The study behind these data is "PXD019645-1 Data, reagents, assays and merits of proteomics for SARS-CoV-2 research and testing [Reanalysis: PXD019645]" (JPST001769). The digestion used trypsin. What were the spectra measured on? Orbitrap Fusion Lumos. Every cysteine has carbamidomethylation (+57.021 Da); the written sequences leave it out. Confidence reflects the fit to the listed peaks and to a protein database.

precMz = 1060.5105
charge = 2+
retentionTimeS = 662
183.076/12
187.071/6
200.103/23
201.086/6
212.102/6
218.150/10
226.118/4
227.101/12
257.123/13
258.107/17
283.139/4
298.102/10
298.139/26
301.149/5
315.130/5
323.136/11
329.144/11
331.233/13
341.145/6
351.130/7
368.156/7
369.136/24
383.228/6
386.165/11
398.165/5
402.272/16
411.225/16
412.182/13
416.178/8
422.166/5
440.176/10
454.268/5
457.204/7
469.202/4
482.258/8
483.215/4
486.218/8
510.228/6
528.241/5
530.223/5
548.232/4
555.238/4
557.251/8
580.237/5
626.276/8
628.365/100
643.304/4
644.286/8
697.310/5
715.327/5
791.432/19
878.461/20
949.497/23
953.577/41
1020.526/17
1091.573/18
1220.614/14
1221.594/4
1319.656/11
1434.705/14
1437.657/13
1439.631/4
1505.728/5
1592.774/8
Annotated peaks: 218.150: y2, 331.233: y3, 402.272: y4, 628.365: y6, 791.432: y7, 878.461: y8, 949.497: y9, 1020.526: y10, 1091.573: y11, 1220.614: y12, 1434.705: y14, 1592.774: y16, 200.103: b2, 257.123: b3, 386.165: b4, 457.204: b5, 528.241: b6, 183.076: b2-NH3, 368.156: b4-H2O, 369.136: b4-NH3, 440.176: b5-NH3, 510.228: b6-H2O, 187.071: int. GE, 201.086: int. EA, 227.101: int. PE, 258.107: int. GEA, 298.139: int. PEA, 301.149: int. AASA, 315.130: int. QGE, 329.144: int. GEAA, 411.225: int. PEAL, 482.258: int. PEALA
Proposed sequence: AQGEAASADVEAAASYPEALAK [99%]
Modified residues: none | Calculated monoisotopic mass: 2119.0069 Da | Precursor mass error: -0.2 ppm | Share of listed intensity explained: 68% | Observed mass: 2119.006 Da | Residues whose order the peaks leave open: A1-Q2, S7-A8, D9-V10, P17-E18, A21-K22